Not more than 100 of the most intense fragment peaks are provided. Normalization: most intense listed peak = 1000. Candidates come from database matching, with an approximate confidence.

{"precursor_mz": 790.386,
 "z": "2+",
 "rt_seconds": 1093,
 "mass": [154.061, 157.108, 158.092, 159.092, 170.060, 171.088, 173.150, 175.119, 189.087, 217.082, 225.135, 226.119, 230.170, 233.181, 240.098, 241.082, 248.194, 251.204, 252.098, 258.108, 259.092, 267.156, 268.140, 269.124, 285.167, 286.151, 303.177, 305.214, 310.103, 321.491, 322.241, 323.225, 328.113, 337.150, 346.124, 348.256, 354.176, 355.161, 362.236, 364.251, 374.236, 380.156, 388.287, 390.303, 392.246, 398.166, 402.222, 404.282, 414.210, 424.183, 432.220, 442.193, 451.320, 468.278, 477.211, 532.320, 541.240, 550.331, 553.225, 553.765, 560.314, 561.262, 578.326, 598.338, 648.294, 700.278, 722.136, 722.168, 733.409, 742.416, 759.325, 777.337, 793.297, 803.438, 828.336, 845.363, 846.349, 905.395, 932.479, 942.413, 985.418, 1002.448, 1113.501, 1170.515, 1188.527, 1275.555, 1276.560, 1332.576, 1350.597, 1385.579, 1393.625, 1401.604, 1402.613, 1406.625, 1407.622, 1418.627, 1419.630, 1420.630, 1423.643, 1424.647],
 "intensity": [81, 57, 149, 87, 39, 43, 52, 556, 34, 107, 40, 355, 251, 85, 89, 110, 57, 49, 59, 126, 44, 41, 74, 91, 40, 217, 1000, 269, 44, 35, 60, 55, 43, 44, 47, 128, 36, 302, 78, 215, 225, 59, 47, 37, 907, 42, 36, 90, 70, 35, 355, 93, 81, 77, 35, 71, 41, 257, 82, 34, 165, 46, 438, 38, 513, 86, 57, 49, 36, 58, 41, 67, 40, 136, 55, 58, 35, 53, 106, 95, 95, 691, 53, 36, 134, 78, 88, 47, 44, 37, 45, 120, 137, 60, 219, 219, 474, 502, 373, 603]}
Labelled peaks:
303.177 y2
392.246 b1
1002.448 y8
175.119 y1
648.294 y5
578.326 b2
226.119 internal PQ
432.220 y3
355.161 internal PQE
305.214 cleaved tag
550.331 a2
286.151 y2-NH3
364.251 a1
560.314 b2-H2O
158.092 y1-NH3
803.438 b4
1188.527 y9
258.108 internal QE
241.082 internal EE-H2O
217.082 internal ES
932.479 b5
985.418 y8-NH3
442.193 internal PQES
240.098 internal QE-H2O
159.092 Imm-W
700.278 internal PQESEE
414.210 y3-H2O
777.337 y6
157.108 y1-H2O
905.395 y7
346.124 internal ESE
561.262 y4
259.092 internal EE
337.150 internal PQE-H2O
328.113 internal ESE-H2O
759.325 y6-H2O
541.240 internal WPQE
285.167 y2-H2O
1170.515 y9-H2O
189.087 internal ES-CO
Candidate: [TMTpro]-SWPQESEEQR
Probability: 99%
Runners-up: none
Formula: C61[13C]7H103N17[15N]2O24
Monoisotopic mass: 1578.7599 Da
Bond coverage: 9 of 9
Protein match: DDRGK domain-containing protein 1 (Ddrgk1, D3ZAS9)
Residues: 75-84
Measured neutral mass: 1578.757 Da
Order not shown by the fragments: none

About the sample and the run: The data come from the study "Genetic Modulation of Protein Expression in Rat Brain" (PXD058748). Origin (species): Rattus norvegicus. Sample conditions: material: whole brain. The proteins were cleaved with trypsin. Spectra from Orbitrap Fusion, fragmentation method HCD.